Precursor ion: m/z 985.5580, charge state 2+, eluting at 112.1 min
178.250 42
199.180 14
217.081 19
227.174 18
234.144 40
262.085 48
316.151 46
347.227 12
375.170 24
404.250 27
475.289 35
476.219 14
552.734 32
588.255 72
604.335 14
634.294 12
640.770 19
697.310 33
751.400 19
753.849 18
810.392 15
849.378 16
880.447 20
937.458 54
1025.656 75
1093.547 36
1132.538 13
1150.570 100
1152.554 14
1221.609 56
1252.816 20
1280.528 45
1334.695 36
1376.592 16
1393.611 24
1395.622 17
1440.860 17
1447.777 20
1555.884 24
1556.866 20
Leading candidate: TDVVDSTNLPILELLSLK [90%]
Mods: none | Chemical formula: C88H152N20O30 | Calculated monoisotopic mass: 1969.0983 Da | Error: +1.6 ppm | Intensity explained: 16% | Backbone bonds with an ion: 6 of 17 | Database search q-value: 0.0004
Peak identities: 347.227 y3+ +SLK; 1025.656 y9+; 1440.860 y13+; 1555.884 y14+ +D; 217.081 b2+ +TD; 316.151 b3+ +V

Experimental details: Recorded for this sample: organism: Saccharomyces cerevisiae. The proteins underwent trypsin digestion. MS/MS fragmentation: HCD.